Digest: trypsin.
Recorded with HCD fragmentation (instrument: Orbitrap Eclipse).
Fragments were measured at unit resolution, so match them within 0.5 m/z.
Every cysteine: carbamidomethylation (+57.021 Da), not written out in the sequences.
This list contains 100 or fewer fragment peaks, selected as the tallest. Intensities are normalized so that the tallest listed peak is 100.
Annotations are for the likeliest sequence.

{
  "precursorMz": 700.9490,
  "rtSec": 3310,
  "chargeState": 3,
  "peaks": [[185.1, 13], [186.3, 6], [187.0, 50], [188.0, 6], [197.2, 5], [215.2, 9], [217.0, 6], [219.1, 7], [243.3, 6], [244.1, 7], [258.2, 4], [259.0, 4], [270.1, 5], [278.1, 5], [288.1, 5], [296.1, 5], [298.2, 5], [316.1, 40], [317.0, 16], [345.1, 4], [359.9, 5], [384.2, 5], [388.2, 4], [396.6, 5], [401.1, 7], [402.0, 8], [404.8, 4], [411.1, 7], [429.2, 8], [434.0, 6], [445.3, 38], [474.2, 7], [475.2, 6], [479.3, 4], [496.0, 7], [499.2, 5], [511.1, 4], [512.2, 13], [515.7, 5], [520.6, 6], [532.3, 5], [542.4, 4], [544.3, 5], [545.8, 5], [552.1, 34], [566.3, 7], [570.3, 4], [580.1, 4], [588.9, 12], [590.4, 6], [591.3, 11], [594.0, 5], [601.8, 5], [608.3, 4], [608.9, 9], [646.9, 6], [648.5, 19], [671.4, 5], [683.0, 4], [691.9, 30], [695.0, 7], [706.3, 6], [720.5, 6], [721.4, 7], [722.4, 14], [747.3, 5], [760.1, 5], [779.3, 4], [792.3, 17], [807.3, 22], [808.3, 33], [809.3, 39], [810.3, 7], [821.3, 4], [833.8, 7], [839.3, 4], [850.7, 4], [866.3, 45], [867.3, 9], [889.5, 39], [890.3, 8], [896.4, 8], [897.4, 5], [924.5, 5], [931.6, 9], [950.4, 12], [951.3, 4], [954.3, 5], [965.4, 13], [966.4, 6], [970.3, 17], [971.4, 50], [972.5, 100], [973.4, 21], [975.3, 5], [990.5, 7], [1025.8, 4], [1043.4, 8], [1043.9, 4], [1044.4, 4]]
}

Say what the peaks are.
b2 at 187.0, b3 at 244.1, y5 at 591.3, y6 at 706.3, b7 at 821.3, y7 at 866.3, y7 iso1 at 867.3, b8 at 950.4, b8 iso1 at 951.3, y8 at 965.4, y8 iso1 at 966.4

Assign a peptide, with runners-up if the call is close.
{"VSGQCCEEWVCDEDSIK": 0.99}

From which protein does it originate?
CCN family member 1 (Ccn1, P18406), residues 153 to 169.

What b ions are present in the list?
b2, b3, b7 and b8.

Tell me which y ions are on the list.
y5, y6, y7 and y8.